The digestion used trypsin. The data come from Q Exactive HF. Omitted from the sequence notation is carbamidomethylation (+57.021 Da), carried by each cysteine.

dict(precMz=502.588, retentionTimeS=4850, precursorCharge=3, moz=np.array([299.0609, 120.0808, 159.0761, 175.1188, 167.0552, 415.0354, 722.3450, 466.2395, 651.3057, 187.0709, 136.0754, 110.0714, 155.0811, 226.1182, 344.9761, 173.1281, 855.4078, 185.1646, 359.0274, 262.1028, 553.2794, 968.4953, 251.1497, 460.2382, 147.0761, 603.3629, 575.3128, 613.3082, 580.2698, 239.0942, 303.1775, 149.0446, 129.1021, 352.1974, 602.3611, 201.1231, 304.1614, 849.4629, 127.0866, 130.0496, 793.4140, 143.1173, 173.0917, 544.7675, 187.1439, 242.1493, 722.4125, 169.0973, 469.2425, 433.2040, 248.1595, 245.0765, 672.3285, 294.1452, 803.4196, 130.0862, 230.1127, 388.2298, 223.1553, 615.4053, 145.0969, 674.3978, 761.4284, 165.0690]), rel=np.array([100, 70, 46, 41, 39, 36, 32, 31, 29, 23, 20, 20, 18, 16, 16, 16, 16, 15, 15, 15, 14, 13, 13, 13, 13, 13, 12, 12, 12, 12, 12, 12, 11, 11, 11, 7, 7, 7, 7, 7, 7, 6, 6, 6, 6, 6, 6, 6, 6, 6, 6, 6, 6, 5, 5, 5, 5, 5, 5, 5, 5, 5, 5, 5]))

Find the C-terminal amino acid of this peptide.
Arginine, R.

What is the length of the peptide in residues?
12 residues in total.

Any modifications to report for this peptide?
The answer is no.

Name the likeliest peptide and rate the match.
1. DATLHLNQFYQR: almost certain, 99%

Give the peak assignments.
* 110.0714 = imm(H)
* 120.0808 = imm(F)
* 136.0754 = imm(Y)
* 159.0761 = a2
* 175.1188 = y1
* 187.0709 = b2
* 303.1775 = y2
* 352.1974 = int. TLH
* 466.2395 = y3
* 544.7675 = y8-17^2+
* 553.2794 = y8^2+
* 613.3082 = y4
* 855.4078 = y6
* 968.4953 = y7
Apparently also in the isolation window: ATAATAANLAAFEER, charge 3, m/z 502.92; its peaks: b2 173.0917, y2 304.1614, y3 433.2040, y4 580.2698, y5 651.3057, b8 672.3285, y6 722.3450